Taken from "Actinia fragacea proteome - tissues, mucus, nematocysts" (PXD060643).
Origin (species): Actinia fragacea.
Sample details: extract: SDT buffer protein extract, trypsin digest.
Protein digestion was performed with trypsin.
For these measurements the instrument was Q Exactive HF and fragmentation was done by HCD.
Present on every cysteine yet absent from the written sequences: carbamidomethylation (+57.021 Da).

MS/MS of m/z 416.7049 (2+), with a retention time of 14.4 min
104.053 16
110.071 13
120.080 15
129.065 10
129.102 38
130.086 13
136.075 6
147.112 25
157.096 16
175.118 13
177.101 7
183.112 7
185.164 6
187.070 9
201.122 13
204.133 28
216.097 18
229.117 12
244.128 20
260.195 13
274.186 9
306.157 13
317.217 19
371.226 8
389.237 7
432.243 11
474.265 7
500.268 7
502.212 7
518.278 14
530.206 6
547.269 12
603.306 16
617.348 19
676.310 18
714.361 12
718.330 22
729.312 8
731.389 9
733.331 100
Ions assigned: 129.102: a2 | 130.086: y1-NH3 | 147.112: y1 | 157.096: b2 | 187.070: int. GE | 201.122: int. DL-CO | 204.133: y2 | 229.117: int. DL | 317.217: y3 | 432.243: y4 | 547.269: y5 | 676.310: y6 | 733.331: y7
Proposed sequence: VGEDDLGK 99%
Theoretical neutral mass: 831.3974 Da | Cleavages seen: 7 of 7 | From protein: Superoxide dismutase [Cu-Zn] (LOC116305326, A0A6P8IYQ1) | Location: 120-127 | Peptide ends: one end was not made by the enzyme